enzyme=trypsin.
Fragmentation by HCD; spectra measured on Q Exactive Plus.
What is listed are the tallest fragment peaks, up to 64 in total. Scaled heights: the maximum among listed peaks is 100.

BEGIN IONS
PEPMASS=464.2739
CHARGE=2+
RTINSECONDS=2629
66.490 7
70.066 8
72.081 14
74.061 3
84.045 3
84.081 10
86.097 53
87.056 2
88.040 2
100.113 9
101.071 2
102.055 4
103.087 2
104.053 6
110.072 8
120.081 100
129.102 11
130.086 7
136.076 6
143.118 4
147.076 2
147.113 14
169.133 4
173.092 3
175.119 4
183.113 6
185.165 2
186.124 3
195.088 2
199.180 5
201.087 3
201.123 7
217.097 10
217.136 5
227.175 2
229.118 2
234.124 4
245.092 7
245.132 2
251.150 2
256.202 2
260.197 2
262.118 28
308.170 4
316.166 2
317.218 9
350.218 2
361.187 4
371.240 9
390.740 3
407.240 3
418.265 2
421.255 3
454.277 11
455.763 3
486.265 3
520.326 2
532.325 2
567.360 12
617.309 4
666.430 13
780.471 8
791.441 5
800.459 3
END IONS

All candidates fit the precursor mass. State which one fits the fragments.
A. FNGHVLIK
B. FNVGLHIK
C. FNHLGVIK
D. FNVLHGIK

D

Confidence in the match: 99%
Peak annotations: 147.113 -> y1 +K, 260.197 -> y2 +I, 317.218 -> y3 +G, 454.277 -> y4 +H, 567.360 -> y5 +L, 666.430 -> y6 +V, 780.471 -> y7 +N, 390.740 -> y7²⁺, 262.118 -> b2 +FN, 361.187 -> b3 +V, 129.102 -> y1-H2O, 130.086 -> y1-NH3, 245.092 -> b2-NH3, 234.124 -> a2, 455.763 -> parent-NH3²⁺, 195.088 -> internal-HG, 251.150 -> internal-LH, 308.170 -> internal-LHG, 350.218 -> internal-VLH, 407.240 -> internal-VLHG, 421.255 -> internal-LHGI, 72.081 -> immonium V, 84.081 -> immonium K-NH3, 86.097 -> immonium L/I, 87.056 -> immonium N, 110.072 -> immonium H, 120.081 -> immonium F